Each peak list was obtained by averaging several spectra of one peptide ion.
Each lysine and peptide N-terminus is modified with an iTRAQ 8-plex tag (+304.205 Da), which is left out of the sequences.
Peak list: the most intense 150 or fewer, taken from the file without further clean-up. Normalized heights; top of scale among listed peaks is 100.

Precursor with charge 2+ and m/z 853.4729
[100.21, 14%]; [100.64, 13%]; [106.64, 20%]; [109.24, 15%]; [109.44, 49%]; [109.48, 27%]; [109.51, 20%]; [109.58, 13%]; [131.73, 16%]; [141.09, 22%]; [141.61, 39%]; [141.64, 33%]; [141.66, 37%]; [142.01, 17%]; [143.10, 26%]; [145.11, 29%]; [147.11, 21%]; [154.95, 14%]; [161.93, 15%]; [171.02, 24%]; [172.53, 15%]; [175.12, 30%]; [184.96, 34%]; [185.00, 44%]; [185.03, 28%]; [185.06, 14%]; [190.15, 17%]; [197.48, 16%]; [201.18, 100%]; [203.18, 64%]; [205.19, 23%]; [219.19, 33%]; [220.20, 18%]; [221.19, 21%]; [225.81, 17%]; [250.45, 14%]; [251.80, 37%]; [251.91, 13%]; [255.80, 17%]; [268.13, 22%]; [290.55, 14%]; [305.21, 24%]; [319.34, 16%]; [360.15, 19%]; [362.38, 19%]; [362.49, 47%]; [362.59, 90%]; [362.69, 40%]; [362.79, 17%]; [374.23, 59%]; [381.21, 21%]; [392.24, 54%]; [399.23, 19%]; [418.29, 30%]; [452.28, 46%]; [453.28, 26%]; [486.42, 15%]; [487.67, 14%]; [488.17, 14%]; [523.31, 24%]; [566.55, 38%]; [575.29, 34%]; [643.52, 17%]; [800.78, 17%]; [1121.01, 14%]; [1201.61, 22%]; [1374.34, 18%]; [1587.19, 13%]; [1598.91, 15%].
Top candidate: SLPTSLVETGQNR
Probability: 0.90
PTMs: only the fixed ones
Formula: C65[13C]7H124N21[15N]O25
Calculated monoisotopic mass: 1704.9313 Da
Order not shown by the fragments: P3-E8, T9-N12
What each peak is: y1 = 175.12 | cleaved tag = 305.21 | b1 = 392.24 | y5 = 575.29 | y11 = 1201.61

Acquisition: The sample was obtained from Arabidopsis thaliana. Fragmentation mode: HCD.